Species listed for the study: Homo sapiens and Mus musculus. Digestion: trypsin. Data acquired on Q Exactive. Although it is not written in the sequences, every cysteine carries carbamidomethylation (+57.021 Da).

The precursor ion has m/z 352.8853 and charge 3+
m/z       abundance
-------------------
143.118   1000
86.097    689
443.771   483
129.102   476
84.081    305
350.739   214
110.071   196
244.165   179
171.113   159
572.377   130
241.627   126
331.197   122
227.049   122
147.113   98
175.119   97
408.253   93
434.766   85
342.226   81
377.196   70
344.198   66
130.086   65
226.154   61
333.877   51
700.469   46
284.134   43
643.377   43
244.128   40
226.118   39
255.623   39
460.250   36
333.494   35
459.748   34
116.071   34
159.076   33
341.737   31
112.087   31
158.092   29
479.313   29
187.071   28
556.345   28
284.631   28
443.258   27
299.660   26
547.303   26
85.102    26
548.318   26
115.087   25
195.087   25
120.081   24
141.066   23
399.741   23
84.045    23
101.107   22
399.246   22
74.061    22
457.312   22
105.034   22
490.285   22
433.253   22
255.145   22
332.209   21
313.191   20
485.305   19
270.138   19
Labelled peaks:
y1+ +K: 147.113
y1++: 74.061
y2+ +P: 244.165
y3+ +S: 331.197
y5+ +KI: 572.377
y6+ +K: 700.469
y6++: 350.739
y7++ +D: 408.253
y8++ +A: 443.771
y9+++ +L: 333.877
b2+ +GL: 171.113
y1-H2O+: 129.102
y1-NH3+: 130.086
y2-H2O+: 226.154
y6-H2O++: 341.737
y6-NH3++: 342.226
y7-H2O++: 399.246
y7-NH3++: 399.741
y8-H2O++: 434.766
a2+: 143.118
AD-CO internal: 159.076
AD internal: 187.071
DK internal: 244.128
ADKK internal: 443.258
KKIS internal: 457.312
DKKI internal: 485.305
imm. K-NH3: 84.081
imm. L/I: 86.097
imm. K: 101.107
First choice: GLADKKISPK, 0.99
Precursor error: +0.2 ppm | Bond coverage: 8 of 9 | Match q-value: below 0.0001 | From protein: Trifunctional enzyme subunit alpha, mitochondrial (HADHA, P40939) | Position in protein: 250-259 | Observed mass: 1055.634 Da